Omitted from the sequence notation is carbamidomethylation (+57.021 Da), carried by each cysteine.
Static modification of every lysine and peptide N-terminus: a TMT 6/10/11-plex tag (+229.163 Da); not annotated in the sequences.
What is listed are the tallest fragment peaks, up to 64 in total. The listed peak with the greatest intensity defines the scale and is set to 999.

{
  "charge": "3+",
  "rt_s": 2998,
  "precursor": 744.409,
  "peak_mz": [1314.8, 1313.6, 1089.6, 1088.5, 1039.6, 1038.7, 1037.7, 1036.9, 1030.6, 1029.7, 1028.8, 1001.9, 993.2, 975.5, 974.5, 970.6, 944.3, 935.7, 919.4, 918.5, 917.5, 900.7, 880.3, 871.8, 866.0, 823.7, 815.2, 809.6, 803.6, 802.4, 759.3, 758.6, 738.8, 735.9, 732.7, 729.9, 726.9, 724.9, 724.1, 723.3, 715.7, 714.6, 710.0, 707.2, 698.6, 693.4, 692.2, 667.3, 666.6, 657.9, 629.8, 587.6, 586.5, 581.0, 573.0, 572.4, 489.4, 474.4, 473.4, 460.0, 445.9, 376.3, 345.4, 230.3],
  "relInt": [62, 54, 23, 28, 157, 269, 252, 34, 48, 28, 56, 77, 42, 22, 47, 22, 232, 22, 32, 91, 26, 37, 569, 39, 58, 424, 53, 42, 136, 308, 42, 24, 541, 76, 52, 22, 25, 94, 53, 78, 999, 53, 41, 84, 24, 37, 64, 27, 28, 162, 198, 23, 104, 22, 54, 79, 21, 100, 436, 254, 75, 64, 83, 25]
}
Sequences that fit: {"DSKEPQNGDSELPK": "99%"}
Molecular formula: C87[13C]12H162N21[15N]3O33 | Cleavages seen: 9 of 13 | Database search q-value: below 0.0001 | Taxon: Mus musculus | Residues the ladder does not order: S2-E4, P5-Q6, S10-E11
Ion assignments:
m/z 345.4: b1
m/z 376.3: y1
m/z 460.0: b4++
m/z 473.4: y2
m/z 474.4: y2 M+1
m/z 572.4: b6++
m/z 586.5: y3
m/z 587.6: y3 M+1
m/z 629.8: b7++ or y13+++
m/z 698.6: y4-NH3
m/z 715.7: b9++ or y4
m/z 738.8: p-H2O+++
m/z 802.4: y5
m/z 803.6: y5 M+1
m/z 823.7: b11++
m/z 880.3: b12++
m/z 917.5: y6
m/z 918.5: b4
m/z 919.4: b4 M+1
m/z 944.3: y13++
m/z 974.5: y7
m/z 975.5: y7 M+1
m/z 1088.5: y8
m/z 1089.6: y8 M+1
m/z 1313.6: y10
m/z 1314.8: b8

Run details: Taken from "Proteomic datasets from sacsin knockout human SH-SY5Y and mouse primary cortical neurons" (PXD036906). The sample was prepared from Mus musculus. The study asks how loss of sacsin, the protein mutated in the inherited cerebellar ataxia ARSACS, causes cellular deficits. Sacsin knockout and wild type human SH-SY5Y cells and mouse primary cortical neurons were profiled by proteome, phosphoproteome, kinome and surfaceome analyses. The single run here is a TMT-multiplexed primary neuron proteome search result that combines both genotypes. Peptides were generated by digestion with trypsin. The technique used to fragment the peptides was CID. Fragment masses are of low resolution, good to about 0.5 m/z.